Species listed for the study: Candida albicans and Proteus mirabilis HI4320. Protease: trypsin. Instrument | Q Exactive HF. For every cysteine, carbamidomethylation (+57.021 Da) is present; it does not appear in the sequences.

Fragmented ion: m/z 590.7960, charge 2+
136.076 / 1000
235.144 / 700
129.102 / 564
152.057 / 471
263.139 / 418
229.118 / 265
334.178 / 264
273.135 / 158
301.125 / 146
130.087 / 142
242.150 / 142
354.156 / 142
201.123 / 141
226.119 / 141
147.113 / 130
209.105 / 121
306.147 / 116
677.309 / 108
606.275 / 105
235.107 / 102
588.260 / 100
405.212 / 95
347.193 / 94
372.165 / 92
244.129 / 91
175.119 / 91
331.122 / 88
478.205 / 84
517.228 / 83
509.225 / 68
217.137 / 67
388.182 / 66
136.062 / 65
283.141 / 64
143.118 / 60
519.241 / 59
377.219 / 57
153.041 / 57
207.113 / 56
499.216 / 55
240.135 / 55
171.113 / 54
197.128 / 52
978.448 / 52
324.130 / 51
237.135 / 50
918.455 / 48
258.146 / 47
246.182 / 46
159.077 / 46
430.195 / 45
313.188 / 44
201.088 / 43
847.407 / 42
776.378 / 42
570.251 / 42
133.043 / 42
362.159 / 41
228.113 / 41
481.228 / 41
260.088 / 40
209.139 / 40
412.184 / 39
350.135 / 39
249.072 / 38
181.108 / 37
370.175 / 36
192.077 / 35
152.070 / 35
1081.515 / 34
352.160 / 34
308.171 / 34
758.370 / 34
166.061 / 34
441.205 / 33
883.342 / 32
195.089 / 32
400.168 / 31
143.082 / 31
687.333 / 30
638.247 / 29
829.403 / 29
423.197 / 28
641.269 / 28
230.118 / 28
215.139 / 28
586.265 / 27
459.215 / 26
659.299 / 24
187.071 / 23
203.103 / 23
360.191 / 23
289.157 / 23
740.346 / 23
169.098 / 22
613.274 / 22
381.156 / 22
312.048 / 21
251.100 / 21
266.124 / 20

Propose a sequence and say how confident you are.
VYAAVASGDKEA
P(correct): 99%

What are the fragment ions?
[(136.076, "Y immonium"), (201.088, "y2-H2O"), (235.144, "a2"), (240.135, "int(VAS-H2O)"), (242.150, "int(AAV)"), (258.146, "int(VAS)"), (260.088, "int(SGD)"), (263.139, "b2"), (306.147, "int(YAA)"), (313.188, "int(AAVA)"), (331.122, "int(ASGD)"), (334.178, "b3"), (347.193, "y3"), (377.219, "a4"), (388.182, "int(SGDK)"), (405.212, "b4"), (430.195, "int(GDKE)"), (519.241, "y5"), (588.260, "y6-H2O"), (606.275, "y6"), (659.299, "y7-H2O"), (677.309, "y7"), (758.370, "y8-H2O"), (776.378, "y8"), (829.403, "y9-H2O"), (847.407, "y9"), (918.455, "y10"), (1081.515, "y11")]

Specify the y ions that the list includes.
y3, y5, y6, y7, y8, y9, y10 and y11.

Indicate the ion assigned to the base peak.
Peak m/z 136.076 -> Y immonium: the immonium ion of tyrosine.

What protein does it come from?
Small ribosomal subunit protein bS20 (rpsT, B4F2T3, Proteus mirabilis), residues 35 to 46.

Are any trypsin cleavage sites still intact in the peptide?
1, after K10.